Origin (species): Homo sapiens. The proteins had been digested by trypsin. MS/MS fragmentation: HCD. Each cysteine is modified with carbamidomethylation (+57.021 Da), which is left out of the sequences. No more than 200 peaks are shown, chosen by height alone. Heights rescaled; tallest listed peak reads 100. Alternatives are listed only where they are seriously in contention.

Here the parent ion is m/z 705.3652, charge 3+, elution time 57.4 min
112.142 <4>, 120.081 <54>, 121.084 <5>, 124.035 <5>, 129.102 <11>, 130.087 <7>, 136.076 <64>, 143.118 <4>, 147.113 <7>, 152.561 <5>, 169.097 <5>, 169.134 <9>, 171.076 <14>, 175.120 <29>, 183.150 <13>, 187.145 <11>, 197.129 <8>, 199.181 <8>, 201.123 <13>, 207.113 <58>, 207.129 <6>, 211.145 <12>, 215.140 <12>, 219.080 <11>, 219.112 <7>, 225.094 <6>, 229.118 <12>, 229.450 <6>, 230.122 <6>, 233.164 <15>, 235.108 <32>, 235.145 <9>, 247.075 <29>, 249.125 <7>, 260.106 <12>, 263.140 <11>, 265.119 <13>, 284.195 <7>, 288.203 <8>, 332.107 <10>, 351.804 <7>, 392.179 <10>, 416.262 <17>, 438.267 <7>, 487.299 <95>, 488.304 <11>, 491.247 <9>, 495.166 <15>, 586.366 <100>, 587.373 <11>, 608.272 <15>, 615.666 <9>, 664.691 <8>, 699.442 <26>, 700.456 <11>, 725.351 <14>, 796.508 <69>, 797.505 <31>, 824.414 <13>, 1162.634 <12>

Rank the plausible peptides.
SFVEYVVYTDDPLVAQLR 0.99

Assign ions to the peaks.
m/z 120.081: immonium F
m/z 121.084: immonium F 13C
m/z 136.076: immonium Y
m/z 175.120: y_1
m/z 183.150: PL-CO internal
m/z 201.123: VE-CO internal
m/z 207.113: a_2
m/z 211.145: PL internal
m/z 229.118: VE internal
m/z 235.108: b_2
m/z 235.145: YV-CO internal
m/z 263.140: YV internal
m/z 265.119: YT internal
m/z 284.195: LVA internal
m/z 288.203: y_2
m/z 332.107: TDD internal
m/z 392.179: VEY internal
m/z 416.262: y_3
m/z 487.299: y_4
m/z 488.304: y_4 13C
m/z 491.247: VEYV internal
m/z 586.366: y_5
m/z 587.373: y_5 13C
m/z 608.272: b_5-H2O
m/z 725.351: b_6
m/z 796.508: y_7
m/z 797.505: y_7 13C
m/z 824.414: b_7

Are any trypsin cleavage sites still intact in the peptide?
No site was missed.

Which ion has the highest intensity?
The peak at m/z 586.366 comes from y_5, that is, the last 5 residues (VAQLR), charge 1+.

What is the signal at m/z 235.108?
Assignment for m/z 235.108: b_2, i.e. the first 2 residues (SF), charge 1+.